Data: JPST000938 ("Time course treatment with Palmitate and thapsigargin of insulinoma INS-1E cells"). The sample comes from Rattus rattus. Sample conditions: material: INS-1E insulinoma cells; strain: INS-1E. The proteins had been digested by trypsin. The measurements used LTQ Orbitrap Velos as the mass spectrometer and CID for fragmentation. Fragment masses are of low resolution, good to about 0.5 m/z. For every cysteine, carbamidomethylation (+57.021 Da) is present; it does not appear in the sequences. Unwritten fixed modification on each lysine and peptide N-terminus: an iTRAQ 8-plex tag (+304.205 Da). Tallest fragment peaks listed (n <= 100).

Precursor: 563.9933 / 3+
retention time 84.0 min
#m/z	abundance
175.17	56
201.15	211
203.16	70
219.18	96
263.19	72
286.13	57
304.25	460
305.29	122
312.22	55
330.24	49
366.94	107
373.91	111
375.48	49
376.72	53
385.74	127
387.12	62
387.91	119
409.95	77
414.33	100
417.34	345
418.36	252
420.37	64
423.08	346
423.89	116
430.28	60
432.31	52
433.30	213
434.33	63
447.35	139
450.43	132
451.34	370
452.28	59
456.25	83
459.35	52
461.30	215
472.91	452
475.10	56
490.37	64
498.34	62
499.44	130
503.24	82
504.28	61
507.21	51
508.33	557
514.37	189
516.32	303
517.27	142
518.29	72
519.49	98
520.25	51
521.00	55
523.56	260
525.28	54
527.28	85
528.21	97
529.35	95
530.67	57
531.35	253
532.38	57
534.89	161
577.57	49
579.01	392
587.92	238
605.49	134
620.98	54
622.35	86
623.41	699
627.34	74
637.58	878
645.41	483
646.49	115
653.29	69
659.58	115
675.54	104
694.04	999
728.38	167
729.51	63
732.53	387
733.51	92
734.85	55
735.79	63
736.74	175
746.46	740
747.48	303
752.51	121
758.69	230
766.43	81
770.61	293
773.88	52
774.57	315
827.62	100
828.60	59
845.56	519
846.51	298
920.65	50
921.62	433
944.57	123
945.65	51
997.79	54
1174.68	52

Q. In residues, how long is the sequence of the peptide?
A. 12 amino acid residues.

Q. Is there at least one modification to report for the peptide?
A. None to report.

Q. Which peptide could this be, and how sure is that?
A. {"QIEGLVTEVLER": "99%"}

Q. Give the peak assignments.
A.
y1: 175.17
y2-18: 286.13
y2: 304.25
b4(2+): 366.94
y6(2+): 373.91
y3: 417.34
y7(2+): 423.08
b1: 433.30
b1 isotope: 434.33
b6(2+): 472.91
y4-18: 498.34
y9-18(2+) or y4-17: 499.44
y9(2+): 508.33
b7-18(2+): 514.37
y4: 516.32
y4 isotope: 517.27
b7(2+): 523.56
b8-18(2+): 579.01
b8(2+): 587.92
y5-18: 627.34
b9(2+): 637.58
y5: 645.41
y5 isotope: 646.49
b3: 675.54
b10(2+): 694.04
b4: 732.53
b4 isotope: 733.51
y6: 746.46
y6 isotope: 747.48
b11(2+): 758.69
b5-18 or y7-18: 827.62
y7 or b5: 845.56
b6: 944.57
b6 isotope: 945.65
b8: 1174.68

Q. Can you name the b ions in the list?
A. b1, b3, b4, b6, b7, b8, b9, b10 and b11.

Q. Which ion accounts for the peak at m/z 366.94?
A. That peak, m/z 366.94, is b4(2+): the first 4 residues (QIEG), charge 2+.

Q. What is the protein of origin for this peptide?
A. Protein OS-9 (Os9, Q5RKH6, Rattus norvegicus), residues 570 to 581; the same sequence is also encoded elsewhere (other genes: 1).

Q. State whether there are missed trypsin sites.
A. It has none.